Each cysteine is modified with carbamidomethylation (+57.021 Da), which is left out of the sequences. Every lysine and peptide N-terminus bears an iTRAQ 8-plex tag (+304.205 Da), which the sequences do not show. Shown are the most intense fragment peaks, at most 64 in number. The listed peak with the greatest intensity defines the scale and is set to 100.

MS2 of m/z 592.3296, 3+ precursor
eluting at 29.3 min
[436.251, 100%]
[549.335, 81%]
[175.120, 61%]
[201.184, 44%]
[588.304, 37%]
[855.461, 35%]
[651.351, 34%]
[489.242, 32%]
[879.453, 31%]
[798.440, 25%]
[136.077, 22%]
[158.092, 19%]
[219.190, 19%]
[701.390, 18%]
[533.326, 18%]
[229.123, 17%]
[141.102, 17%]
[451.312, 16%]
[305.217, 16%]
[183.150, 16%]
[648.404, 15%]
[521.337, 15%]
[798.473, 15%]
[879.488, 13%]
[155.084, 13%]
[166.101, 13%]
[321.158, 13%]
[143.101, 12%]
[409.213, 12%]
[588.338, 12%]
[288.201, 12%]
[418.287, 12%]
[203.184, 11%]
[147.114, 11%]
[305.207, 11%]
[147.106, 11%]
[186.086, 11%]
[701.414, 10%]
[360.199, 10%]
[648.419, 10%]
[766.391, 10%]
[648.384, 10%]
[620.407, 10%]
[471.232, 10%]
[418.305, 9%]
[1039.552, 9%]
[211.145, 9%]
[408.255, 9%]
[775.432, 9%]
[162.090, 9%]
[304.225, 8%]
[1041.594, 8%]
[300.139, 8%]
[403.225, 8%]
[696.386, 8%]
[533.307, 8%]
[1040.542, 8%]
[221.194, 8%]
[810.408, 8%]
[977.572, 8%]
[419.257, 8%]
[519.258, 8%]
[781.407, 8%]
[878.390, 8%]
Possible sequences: {"MLVSGQGPLVENAR": "99%"}
Mods: only the fixed ones
Formula: C69[13C]7H131N22[15N]O23S
Theoretical neutral mass: 1773.9714 Da
Mass error: -2.5 ppm
Intensity explained: 48%
Backbone bonds with an ion: 11 of 13
Protein match: Haloacid dehalogenase like hydrolase domain containing 5 (HDHD5, A0ABI8A0P4)
Peak labels: 436.251 = b1 | 549.335 = b2 | 175.120 = y1 | 588.304 = y5 | 855.461 = y8 | 489.242 = y4 | 798.440 = y7 | 158.092 = y1-NH3 | 701.390 = y6 | 183.150 = int PL-CO | 648.404 = b3 | 521.337 = a2 | 186.086 = int GQ | 360.199 = y3 | 620.407 = a3 | 471.232 = y4-H2O | 211.145 = int PL | 408.255 = a1 | 1040.542 = y10 | 781.407 = y7-NH3

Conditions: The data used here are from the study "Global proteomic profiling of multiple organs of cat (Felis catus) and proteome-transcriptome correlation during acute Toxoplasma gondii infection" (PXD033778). The sample was prepared from Felis catus. Conditions of this sample: time: 7 days post-infection. The digestion used trypsin. Instrument for these spectra: TripleTOF 5600.